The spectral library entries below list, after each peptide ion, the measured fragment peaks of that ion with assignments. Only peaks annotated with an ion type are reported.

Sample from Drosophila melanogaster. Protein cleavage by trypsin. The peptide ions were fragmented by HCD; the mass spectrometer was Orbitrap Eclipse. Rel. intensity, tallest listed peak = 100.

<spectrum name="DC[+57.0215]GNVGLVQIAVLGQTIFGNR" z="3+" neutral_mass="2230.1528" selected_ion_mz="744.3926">
<moz>175.119 228.134 248.070 276.066 346.183 493.251 546.196 606.336 699.277 707.380 716.302 815.365 835.438 875.435 892.461 943.429 1005.542 1104.616 1127.557 1175.651</moz>
<abundance>7 14 7 11 14 21 17 16 9 13 9 12 11 13 100 25 42 19 10 19</abundance>
<assignment>"y1" "internal VQ" "a2" "b2" "y3" "y4" "b5" "y5" "b7-NH3" "y6" "b7" "b8" "y7" "y8-NH3" "y8" "b9" "y9" "y10" "b11" "y11"</assignment>
</spectrum>
Estimated confidence: firm, 99%

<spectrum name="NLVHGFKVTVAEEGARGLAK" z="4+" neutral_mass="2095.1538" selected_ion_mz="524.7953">
<moz>200.139 201.123 228.134 501.272 550.806 590.660 601.331 623.682 650.864 672.412 796.443 801.456 816.957 930.500 1001.536</moz>
<abundance>98 62 35 77 49 100 79 67 30 41 46 48 36 41 71</abundance>
<assignment>"a2" "y2-NH3" "b2" "y10^2" "y11^2" "y17^3" "y12^2" "y18^3" "y13^2" "y7" "b7" "y8" "y16^2" "y9" "y10"</assignment>
</spectrum>
Estimated confidence: firm, 99%